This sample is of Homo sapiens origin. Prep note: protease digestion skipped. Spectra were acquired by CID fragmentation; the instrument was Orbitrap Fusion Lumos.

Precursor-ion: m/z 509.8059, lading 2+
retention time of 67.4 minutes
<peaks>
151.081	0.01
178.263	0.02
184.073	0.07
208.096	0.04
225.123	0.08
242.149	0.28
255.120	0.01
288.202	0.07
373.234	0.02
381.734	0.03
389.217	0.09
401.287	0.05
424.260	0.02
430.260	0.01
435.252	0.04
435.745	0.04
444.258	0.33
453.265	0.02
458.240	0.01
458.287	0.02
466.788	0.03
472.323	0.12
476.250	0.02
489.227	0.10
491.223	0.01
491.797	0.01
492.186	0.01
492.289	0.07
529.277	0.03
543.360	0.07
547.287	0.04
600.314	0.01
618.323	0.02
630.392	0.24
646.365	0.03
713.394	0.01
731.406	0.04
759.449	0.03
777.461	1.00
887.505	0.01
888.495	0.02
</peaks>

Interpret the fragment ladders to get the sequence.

Charge 2+ and m/z 509.8059 put the neutral mass of the precursor at 1017.597 Da.

With water plus a proton (19.018) as the starting point, the y ladder from the C-terminus reads:
y2 288.202: +269.184 = a gap that may be L/I + R (this step gives no order)
y3 401.287: +113.085 = L/I
y4 472.323: +71.036 = A
y5 543.360: +71.037 = A
y6 630.392: +87.032 = S
y7 777.461: +147.069 = F
MH+ - last y ion: 241.14 = a gap that may be L/I + Q (this step gives no order)

From a start of one proton (1.007), the b ions read from the N-terminal end:
b2 242.149: +241.142 = a gap that may be L/I + Q (this step gives no order)
b3 389.217: +147.068 = F
b4 476.250: +87.033 = S
b5 547.287: +71.037 = A
b6 618.323: +71.036 = A
b7 731.406: +113.083 = L/I
b8 887.505: +156.099 = R
Last b ion to MH+ minus water: 113.09 = L/I

Together the steps give <241.142>FSAALRL, with each open stretch written as its mass. Each L may be isoleucine.

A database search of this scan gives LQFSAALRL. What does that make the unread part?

The gap of 241.142 is LQ, calculated 241.143.
Its calculated mass is 1017.597 Da, and the precursor gives 1017.597.

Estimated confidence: 99%
Assigned peaks:
mz,ion
225.123,b2-NH3
242.149,b2
288.202,y2
389.217,b3
401.287,y3
435.252,b8-H2O++
435.745,b8-NH3++
444.258,b8++
453.265,y8++
458.240,b4-H2O
472.323,y4
476.250,b4
529.277,b5-H2O
543.360,y5
547.287,b5
600.314,b6-H2O
618.323,b6
630.392,y6
713.394,b7-H2O
731.406,b7
759.449,y7-H2O
777.461,y7
887.505,b8
888.495,y8-NH3